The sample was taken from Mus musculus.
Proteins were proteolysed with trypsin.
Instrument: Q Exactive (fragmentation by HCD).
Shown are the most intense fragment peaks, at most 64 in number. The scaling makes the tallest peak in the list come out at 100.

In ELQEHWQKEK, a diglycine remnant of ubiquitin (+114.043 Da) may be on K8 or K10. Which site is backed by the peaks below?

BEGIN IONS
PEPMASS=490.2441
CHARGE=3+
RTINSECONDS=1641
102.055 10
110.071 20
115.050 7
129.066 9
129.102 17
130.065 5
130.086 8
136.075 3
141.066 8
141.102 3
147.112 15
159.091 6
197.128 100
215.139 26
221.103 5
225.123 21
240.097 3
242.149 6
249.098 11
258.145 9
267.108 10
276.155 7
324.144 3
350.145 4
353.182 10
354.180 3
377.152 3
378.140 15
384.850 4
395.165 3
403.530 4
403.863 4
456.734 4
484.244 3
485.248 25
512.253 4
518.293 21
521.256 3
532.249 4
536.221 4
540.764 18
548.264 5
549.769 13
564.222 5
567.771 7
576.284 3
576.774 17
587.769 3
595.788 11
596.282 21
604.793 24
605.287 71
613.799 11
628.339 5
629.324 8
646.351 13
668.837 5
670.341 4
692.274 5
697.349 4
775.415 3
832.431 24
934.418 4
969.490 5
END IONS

The site is K8: ELQEHWQK[GG]EK. y1 at 147.112 and y2 at 276.155 can be matched with the modification on K8, but not with it on K10.

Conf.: 99%
Ions assigned: 147.112 (y1 +K), 276.155 (y2 +E), 518.293 (y3 +K[GG]), 646.351 (y4 +Q), 832.431 (y5 +W), 969.490 (y6 +H), 485.248 (y6(2+)), 549.769 (y7(2+) +E), 613.799 (y8(2+) +Q), 670.341 (y9(2+) +L), 129.102 (y1-H2O), 130.086 (y1-NH3), 258.145 (y2-H2O), 628.339 (y4-H2O), 629.324 (y4-NH3), 540.764 (y7-H2O(2+)), 604.793 (y8-H2O(2+)), 605.287 (y8-NH3(2+)), 225.123 (b2-H2O), 353.182 (b3-H2O), 102.055 (a1), 215.139 (a2), 484.244 (precursor-H2O(3+)), 242.149 (internal-LQ), 249.098 (internal-EH-H2O), 267.108 (internal-EH), 324.144 (internal-HW), 395.165 (internal-QEH), 110.071 (immonium H), 159.091 (immonium W)